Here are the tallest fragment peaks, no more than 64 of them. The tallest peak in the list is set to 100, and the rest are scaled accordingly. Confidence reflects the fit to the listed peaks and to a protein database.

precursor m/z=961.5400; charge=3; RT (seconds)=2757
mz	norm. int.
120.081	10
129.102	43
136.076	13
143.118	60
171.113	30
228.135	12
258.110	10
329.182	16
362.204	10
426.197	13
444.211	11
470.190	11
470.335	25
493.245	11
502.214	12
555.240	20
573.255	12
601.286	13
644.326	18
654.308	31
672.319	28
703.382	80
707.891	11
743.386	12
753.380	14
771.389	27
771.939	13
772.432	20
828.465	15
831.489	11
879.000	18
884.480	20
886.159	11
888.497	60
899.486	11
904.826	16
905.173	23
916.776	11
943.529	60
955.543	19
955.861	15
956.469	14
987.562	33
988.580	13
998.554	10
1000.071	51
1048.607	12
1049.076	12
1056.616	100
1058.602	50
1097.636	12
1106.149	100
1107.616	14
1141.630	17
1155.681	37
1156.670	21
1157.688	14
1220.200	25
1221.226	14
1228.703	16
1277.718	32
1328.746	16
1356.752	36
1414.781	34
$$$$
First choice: GLGTDEVVLIETLKGEAVAVGKPLMNTK (50%); GIGTDEVVLIETLKGEAVAVGKPLMNTK (50%)
Measured neutral mass: 2881.598 Da
Assigned peaks for the first candidate:
  129.102 y1-18
  143.118 a2
  171.113 b2
  228.135 b3
  258.110 int GEA
  329.182 b4
  362.204 y3
  426.197 b5-18
  444.211 b5
  493.245 y4
  555.240 b6-18
  573.255 b6
  644.326 a7
  654.308 b7-18
  672.319 b7
  703.382 y6
  707.891 y14^2+
  753.380 b8-18
  771.389 b8
  771.939 y15^2+
  831.489 y7
  879.000 y17^2+
  884.480 b9
  888.497 y8
  943.529 y18^2+
  955.543 precursor-18^3+
  955.861 precursor-17^3+
  987.562 y9
  1000.071 y19^2+
  1056.616 y20^2+
  1058.602 y10
  1097.636 y21-17^2+
  1106.149 y21^2+
  1155.681 y22^2+
  1157.688 y11
  1220.200 y23^2+
  1228.703 y12
  1277.718 y24^2+
  1356.752 y26^2+
  1414.781 y14

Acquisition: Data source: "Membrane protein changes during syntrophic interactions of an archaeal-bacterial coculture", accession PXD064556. Species listed for the study: Nitratidesulfovibrio vulgaris str. Hildenborough and Methanococcus maripaludis S2. Conditions of this sample: treatment: monoculture; material: whole cells; medium: CCMA medium, anaerobic, 37 °C; time: stationary phase. The peptides come from proteins digested with trypsin. Fragmentation was carried out by HCD, with Orbitrap Exploris 480 as the instrument.